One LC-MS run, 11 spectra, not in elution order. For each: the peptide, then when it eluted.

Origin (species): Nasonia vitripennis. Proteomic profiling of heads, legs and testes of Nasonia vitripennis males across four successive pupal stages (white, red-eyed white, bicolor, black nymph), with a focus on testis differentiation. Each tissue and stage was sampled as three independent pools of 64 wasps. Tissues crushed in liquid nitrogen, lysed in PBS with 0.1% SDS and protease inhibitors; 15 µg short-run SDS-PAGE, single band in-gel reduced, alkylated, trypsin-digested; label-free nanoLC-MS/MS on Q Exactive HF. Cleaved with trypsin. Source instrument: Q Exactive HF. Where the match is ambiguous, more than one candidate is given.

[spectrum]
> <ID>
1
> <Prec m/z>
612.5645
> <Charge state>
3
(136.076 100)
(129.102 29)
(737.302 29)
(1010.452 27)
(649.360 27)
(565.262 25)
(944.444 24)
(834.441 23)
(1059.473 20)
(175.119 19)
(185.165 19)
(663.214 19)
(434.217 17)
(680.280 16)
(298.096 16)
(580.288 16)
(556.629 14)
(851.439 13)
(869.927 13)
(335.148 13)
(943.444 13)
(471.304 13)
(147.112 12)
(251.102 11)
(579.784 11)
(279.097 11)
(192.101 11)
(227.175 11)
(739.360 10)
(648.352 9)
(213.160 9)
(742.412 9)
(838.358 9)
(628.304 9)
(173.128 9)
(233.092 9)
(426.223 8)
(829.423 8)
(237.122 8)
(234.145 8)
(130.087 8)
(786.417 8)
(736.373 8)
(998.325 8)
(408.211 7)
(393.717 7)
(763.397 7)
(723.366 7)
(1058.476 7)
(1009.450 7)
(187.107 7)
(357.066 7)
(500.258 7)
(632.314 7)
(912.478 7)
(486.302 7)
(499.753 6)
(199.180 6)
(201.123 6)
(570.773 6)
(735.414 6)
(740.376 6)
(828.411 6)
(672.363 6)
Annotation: 175.119 [y1]; 335.148 [y2]; 434.217 [y3]; 565.262 [y4]; 680.280 [y5]; 737.302 [y6]; 838.358 [y7]; 298.096 [b2]; 663.214 [b5]; 998.325 [b8]; 136.076 [immonium Y]
First choice: C[+57.0215]HSYDYGDTGDMVC[+57.0215]R, high
tR = 35.3 min

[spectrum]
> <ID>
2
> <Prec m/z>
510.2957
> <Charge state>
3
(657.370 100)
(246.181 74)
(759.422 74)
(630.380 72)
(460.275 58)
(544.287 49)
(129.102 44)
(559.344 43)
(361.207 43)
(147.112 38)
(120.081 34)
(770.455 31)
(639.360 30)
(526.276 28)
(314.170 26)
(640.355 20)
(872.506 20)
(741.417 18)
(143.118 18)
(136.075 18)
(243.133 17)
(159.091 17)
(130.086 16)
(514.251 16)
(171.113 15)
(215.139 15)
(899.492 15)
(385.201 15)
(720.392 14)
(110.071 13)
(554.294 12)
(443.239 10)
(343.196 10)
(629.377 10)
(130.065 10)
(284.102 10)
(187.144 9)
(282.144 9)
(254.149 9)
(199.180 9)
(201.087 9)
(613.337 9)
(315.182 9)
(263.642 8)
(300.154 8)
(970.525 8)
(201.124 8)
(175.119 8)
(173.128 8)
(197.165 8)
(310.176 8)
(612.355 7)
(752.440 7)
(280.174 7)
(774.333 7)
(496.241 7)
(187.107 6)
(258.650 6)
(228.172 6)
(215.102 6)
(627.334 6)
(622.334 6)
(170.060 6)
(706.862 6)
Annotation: 147.112 [y1]; 246.181 [y2]; 361.207 [y3]; 460.275 [y4]; 559.344 [y5]; 280.174 [y5^2+]; 630.380 [y6]; 759.422 [y7]; 872.506 [y8]; 315.182 [b2]; 443.239 [b3]; 544.287 [b4]; 657.370 [b5]; 770.455 [b6]; 899.492 [b7]; 970.525 [b8]; 129.102 [y1-H2O]; 130.086 [y1-NH3]; 228.172 [y2-H2O]; 343.196 [y3-H2O]; 741.417 [y7-H2O]; 526.276 [b4-H2O]; 263.642 [b4-H2O^2+]; 639.360 [b5-H2O]; 752.440 [b6-H2O]; 629.377 [a5]; 143.118 [AV-CO internal]; 171.113 [AV internal]; 187.107 [VD-CO internal]; 187.144 [TL-CO internal]; 201.087 [EA internal]; 215.102 [VD internal]; 215.139 [TL internal]; 243.133 [IE internal]; 282.144 [EAV-H2O internal]; 300.154 [EAV internal]; 314.170 [IEA internal]; 159.091 [immonium W]
First choice: KWQTLIEAVVDVK, high
tR = 79.0 min

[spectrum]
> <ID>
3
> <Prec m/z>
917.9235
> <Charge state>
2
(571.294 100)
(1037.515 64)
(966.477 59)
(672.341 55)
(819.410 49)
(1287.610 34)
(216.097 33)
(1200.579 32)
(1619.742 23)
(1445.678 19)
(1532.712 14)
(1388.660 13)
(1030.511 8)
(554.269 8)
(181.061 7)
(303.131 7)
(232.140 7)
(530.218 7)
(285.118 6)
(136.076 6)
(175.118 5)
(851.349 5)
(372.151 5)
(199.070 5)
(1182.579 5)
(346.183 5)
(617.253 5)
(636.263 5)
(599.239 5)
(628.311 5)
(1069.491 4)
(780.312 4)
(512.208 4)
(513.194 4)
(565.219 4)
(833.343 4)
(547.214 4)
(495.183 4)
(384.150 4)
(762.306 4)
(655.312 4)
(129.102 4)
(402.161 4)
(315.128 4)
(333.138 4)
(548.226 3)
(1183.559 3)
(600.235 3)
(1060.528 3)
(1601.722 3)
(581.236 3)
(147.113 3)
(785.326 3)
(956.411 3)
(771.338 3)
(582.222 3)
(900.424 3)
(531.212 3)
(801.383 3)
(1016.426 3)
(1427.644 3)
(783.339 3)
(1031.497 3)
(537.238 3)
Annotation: 175.118 [y1]; 232.140 [y2]; 346.183 [y3]; 571.294 [y5]; 672.341 [y6]; 819.410 [y7]; 966.477 [y8]; 1037.515 [y9]; 1200.579 [y10]; 1287.610 [y11]; 1388.660 [y12]; 1445.678 [y13]; 1532.712 [y14]; 1619.742 [y15]; 216.097 [b2]; 303.131 [b3]; 548.226 [b6]; 1016.426 [b10]; 554.269 [y5-NH3]; 655.312 [y6-NH3]; 1183.559 [y10-NH3]; 1601.722 [y15-H2O]; 199.070 [b2-NH3]; 285.118 [b3-H2O]; 372.151 [b4-H2O]; 530.218 [b6-H2O]; 617.253 [b7-H2O]; 780.312 [b8-H2O]; 851.349 [b9-H2O]; 333.138 [SSGT internal]; 136.076 [immonium Y]
First choice: SQSSGTSYAFFTPQNGR, high
tR = 56.5 min

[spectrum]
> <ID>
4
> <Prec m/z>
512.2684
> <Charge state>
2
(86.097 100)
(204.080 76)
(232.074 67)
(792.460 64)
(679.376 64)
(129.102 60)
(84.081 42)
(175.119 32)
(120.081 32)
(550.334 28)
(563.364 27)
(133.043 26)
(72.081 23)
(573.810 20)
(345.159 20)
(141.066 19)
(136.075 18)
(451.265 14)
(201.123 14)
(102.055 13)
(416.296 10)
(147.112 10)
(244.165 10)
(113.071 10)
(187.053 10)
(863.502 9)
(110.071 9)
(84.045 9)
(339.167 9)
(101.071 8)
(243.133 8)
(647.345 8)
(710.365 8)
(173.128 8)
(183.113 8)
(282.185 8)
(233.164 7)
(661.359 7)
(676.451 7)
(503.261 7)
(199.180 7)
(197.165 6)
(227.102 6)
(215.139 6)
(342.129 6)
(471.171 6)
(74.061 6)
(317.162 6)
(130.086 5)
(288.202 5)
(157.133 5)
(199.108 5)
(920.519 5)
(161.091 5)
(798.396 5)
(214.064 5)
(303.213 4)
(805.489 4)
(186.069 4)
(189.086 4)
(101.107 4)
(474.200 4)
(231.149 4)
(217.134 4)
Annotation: 175.119 [y1]; 288.202 [y2]; 451.265 [y3]; 550.334 [y4]; 679.376 [y5]; 792.460 [y6]; 863.502 [y7]; 232.074 [b2]; 345.159 [b3]; 474.200 [b4]; 661.359 [y5-H2O]; 214.064 [b2-H2O]; 133.043 [a1]; 204.080 [a2]; 317.162 [a3]; 503.261 [precursor-H2O^2+]; 215.139 [IE-CO internal]; 243.133 [IE internal]; 72.081 [immonium V]; 84.045 [immonium E-H2O]; 86.097 [immonium L/I]; 102.055 [immonium E]; 136.075 [immonium Y]
First choice: C[+57.0215]AIEVYLR, high
Apparently also in the isolation window: KIFPEDEIFLKR, 3+, precursor 512.29. Ions: 303.213 [y2]; 416.296 [y3]; 563.364 [y4]; 676.451 [y5]; 805.489 [y6]; 920.519 [y7]
tR = 55.3 min

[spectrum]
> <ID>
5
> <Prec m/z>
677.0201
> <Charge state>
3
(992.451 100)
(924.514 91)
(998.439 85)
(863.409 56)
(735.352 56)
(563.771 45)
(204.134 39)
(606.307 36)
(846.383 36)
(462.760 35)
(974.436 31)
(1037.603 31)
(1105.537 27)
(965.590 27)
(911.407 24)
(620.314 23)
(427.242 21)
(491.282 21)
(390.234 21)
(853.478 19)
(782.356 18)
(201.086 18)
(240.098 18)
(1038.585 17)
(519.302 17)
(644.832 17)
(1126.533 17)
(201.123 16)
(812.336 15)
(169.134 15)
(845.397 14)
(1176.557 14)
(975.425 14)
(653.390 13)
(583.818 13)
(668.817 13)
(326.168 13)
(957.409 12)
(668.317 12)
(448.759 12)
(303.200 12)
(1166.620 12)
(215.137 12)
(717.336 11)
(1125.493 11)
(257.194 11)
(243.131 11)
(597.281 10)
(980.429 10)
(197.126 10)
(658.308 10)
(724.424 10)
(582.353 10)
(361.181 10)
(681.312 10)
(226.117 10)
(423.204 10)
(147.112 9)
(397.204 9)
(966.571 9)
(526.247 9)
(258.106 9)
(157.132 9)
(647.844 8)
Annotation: 147.112 [y1]; 204.134 [y2]; 303.200 [y3]; 390.234 [y4]; 491.282 [y5]; 606.307 [y6]; 735.352 [y7]; 863.409 [y8]; 992.451 [y9]; 1105.537 [y10]; 1176.557 [y11]; 257.194 [b2]; 582.353 [b5]; 653.390 [b6]; 853.478 [b8]; 427.242 [b8^2+]; 924.514 [b9]; 462.760 [b9^2+]; 1037.603 [b10]; 519.302 [b10^2+]; 1166.620 [b11]; 583.818 [b11^2+]; 647.844 [b12^2+]; 717.336 [y7-H2O]; 845.397 [y8-H2O]; 846.383 [y8-NH3]; 423.204 [y8-H2O^2+]; 974.436 [y9-H2O]; 975.425 [y9-NH3]; 169.134 [PV-CO internal]; 197.126 [PV internal]; 201.086 [EA internal]; 215.137 [IE-CO internal]; 240.098 [EQ-H2O internal]; 243.131 [IE internal]; 258.106 [EQ internal]; 326.168 [PVE internal]; 526.247 [PVEAE internal]
First choice: KKPVEAEAAIEQEDTSVGK, high
tR = 28.6 min

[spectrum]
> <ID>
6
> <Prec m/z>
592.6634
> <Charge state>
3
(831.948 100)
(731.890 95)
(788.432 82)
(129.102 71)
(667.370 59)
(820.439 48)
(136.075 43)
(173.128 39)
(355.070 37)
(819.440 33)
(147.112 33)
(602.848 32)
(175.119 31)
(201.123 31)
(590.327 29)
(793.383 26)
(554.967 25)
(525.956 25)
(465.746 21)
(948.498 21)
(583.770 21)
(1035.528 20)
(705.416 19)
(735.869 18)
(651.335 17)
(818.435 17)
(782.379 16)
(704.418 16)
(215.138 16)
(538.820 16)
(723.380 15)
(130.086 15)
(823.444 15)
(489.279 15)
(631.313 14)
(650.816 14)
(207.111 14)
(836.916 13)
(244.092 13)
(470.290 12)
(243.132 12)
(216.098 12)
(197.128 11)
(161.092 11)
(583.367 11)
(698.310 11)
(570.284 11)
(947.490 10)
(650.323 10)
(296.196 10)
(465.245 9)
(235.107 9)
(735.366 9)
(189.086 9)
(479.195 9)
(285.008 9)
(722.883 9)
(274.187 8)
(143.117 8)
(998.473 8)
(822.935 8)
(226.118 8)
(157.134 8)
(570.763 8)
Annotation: 175.119 [y1]; 470.290 [y8^2+]; 538.820 [y9^2+]; 602.848 [y10^2+]; 667.370 [y11^2+]; 731.890 [y12^2+]; 788.432 [y13^2+]; 525.956 [y13^3+]; 831.948 [y14^2+]; 554.967 [y14^3+]; 201.123 [b2]; 722.883 [y12-H2O^2+]; 723.380 [y12-NH3^2+]; 296.196 [b3-H2O]; 173.128 [a2]
First choice: LSLEEQHTVRPPLTR, high
tR = 38.2 min

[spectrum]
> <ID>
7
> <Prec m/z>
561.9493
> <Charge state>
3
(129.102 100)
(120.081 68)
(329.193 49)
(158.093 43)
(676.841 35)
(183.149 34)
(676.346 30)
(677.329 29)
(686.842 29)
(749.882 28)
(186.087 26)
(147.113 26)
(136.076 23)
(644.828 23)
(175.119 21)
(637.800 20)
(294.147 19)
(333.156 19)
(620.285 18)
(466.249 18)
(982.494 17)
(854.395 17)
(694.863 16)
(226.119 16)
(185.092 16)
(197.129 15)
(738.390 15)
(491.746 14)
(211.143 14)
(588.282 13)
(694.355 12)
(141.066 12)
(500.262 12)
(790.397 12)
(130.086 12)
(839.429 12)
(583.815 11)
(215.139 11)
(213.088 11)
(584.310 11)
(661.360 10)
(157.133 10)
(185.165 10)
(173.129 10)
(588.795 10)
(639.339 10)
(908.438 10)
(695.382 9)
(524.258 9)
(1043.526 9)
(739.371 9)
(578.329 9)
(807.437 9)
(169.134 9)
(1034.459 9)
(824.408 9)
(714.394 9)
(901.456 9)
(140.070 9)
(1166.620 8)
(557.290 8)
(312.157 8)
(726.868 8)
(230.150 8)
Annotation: 175.119 [y1]; 329.193 [y3]; 466.249 [y4]; 739.371 [y6]; 854.395 [y7]; 982.494 [y8]; 491.746 [y8^2+]; 1166.620 [y10]; 583.815 [y10^2+]; 676.346 [y12^2+]; 749.882 [y13^2+]; 186.087 [b2]; 333.156 [b3]; 726.868 [b13^2+]; 158.093 [a2]; 120.081 [immonium F]
First choice: NAFGQAIKDC[+57.0215]LHPGR, high
tR = 42.6 min

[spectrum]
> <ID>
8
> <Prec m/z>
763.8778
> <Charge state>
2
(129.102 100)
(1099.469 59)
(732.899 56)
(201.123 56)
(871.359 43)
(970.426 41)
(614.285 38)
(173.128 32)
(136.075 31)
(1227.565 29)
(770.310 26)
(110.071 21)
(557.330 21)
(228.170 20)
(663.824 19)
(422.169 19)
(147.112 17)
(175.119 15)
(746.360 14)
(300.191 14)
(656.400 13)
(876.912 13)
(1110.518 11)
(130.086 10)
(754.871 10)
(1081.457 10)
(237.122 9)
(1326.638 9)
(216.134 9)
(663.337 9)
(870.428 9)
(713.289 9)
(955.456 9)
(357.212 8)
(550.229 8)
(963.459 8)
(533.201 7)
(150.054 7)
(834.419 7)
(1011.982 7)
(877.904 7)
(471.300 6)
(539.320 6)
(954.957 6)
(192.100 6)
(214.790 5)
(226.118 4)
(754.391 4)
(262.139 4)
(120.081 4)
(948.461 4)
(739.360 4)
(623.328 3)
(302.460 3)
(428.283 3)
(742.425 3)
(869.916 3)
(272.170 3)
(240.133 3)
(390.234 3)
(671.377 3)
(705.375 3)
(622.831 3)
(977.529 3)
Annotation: 147.112 [y1]; 262.139 [y2]; 422.169 [y3]; 550.229 [y4]; 713.289 [y5]; 770.310 [y6]; 871.359 [y7]; 970.426 [y8]; 1099.469 [y9]; 1227.565 [y10]; 614.285 [y10^2+]; 1326.638 [y11]; 663.824 [y11^2+]; 201.123 [b2]; 300.191 [b3]; 428.283 [b4]; 557.330 [b5]; 656.400 [b6]; 977.529 [b9]; 129.102 [y1-H2O]; 130.086 [y1-NH3]; 533.201 [y4-NH3]; 1081.457 [y9-H2O]; 539.320 [b5-H2O]; 173.128 [a2]; 754.871 [precursor-H2O^2+]; 228.170 [VK internal]; 357.212 [VKE internal]; 136.075 [immonium Y]
First choice: SLVKEVTGYQC[+57.0215]DK, high
tR = 35.4 min

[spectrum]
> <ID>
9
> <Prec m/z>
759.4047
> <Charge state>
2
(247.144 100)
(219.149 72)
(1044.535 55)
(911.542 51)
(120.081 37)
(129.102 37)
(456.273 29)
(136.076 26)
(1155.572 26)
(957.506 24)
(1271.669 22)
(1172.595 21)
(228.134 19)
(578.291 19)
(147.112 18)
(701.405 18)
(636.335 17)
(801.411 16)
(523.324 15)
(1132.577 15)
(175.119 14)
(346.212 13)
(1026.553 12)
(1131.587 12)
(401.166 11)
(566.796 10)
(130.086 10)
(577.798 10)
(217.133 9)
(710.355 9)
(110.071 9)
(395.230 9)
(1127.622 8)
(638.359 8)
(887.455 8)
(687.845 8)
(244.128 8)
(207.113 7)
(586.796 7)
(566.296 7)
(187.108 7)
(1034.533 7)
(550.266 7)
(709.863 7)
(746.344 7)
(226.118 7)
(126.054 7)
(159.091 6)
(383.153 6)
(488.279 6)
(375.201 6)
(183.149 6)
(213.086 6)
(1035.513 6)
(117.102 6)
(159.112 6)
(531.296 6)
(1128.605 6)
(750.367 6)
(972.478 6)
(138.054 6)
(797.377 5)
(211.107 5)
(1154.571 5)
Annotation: 147.112 [y1]; 395.230 [y3]; 523.324 [y4]; 638.359 [y5]; 801.411 [y6]; 957.506 [y8]; 1044.535 [y9]; 1172.595 [y10]; 586.796 [y10^2+]; 1271.669 [y11]; 636.335 [y11^2+]; 709.863 [y12^2+]; 247.144 [b2]; 346.212 [b3]; 129.102 [y1-H2O]; 130.086 [y1-NH3]; 1154.571 [y10-H2O]; 1155.572 [y10-NH3]; 577.798 [y10-H2O^2+]; 578.291 [y10-NH3^2+]; 219.149 [a2]; 228.134 [VQ internal]; 244.128 [DK internal]; 375.201 [FVQ internal]; 120.081 [immonium F]; 136.076 [immonium Y]
First choice: VFVQSGVYDKFTK, high
tR = 48.6 min

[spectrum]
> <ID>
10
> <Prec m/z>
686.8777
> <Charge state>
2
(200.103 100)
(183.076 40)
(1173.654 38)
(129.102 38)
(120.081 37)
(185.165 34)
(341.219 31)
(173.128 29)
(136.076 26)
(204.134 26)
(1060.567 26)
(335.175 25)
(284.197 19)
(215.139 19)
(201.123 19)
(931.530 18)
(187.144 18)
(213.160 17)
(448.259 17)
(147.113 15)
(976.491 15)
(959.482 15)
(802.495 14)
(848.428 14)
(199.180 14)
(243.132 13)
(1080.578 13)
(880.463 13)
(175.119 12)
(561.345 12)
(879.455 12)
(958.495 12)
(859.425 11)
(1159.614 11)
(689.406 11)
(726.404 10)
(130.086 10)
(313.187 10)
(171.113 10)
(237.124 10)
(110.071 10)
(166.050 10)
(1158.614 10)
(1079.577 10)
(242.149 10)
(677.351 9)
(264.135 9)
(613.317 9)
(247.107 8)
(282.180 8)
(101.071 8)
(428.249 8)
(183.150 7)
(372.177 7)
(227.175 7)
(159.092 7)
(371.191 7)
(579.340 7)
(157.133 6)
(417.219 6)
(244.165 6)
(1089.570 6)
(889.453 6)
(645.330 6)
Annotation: 147.113 [y1]; 204.134 [y2]; 335.175 [y3]; 448.259 [y4]; 561.345 [y5]; 689.406 [y6]; 931.530 [y8]; 1060.567 [y9]; 1173.654 [y10]; 200.103 [b2]; 313.187 [b3]; 129.102 [y1-H2O]; 130.086 [y1-NH3]; 183.076 [b2-NH3]; 371.191 [QLE internal]; 372.177 [LEE internal]; 101.071 [immonium Q]
First choice: AQLEELQLLMGK, high
Apparently also in the isolation window: IGLIQFC[+57.0215]ISPPK, 2+, precursor 686.88. Ions: 171.113 [b2]; 244.165 [y2]; 284.197 [b3]; 341.219 [y3]; 428.249 [y4]; 848.428 [y7]; 976.491 [y8]; 1089.570 [y9]
tR = 80.6 min

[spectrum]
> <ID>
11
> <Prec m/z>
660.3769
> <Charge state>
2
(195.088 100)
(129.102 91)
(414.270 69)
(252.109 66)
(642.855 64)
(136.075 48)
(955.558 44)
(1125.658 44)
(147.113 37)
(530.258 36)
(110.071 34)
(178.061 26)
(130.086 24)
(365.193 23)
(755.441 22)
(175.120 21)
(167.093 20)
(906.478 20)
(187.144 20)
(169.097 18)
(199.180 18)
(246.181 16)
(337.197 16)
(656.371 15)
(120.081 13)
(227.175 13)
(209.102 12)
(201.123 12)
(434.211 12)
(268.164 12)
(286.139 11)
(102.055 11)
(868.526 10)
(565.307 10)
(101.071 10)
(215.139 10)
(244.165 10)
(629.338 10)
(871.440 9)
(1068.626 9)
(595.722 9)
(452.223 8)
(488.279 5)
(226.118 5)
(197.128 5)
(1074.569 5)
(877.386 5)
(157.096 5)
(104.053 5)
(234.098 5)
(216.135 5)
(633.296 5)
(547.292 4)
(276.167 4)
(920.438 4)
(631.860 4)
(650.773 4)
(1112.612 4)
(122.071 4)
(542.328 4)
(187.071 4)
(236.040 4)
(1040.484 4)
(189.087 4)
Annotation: 147.113 [y1]; 246.181 [y2]; 414.270 [y4]; 542.328 [y6]; 656.371 [y7]; 755.441 [y8]; 868.526 [y9]; 955.558 [y10]; 1125.658 [y12]; 631.860 [y13^2+]; 195.088 [b2]; 252.109 [b3]; 365.193 [b4]; 452.223 [b5]; 565.307 [b6]; 906.478 [b10]; 1074.569 [b12]; 129.102 [y1-H2O]; 130.086 [y1-NH3]; 234.098 [b3-H2O]; 434.211 [b5-H2O]; 547.292 [b6-H2O]; 167.093 [a2]; 337.197 [a4]; 169.097 [AP internal]; 201.123 [IS internal]; 226.118 [GAP internal]; 268.164 [PAV internal]; 110.071 [immonium H]
First choice: GHGISIVNGAPAVK, high
tR = 38.7 min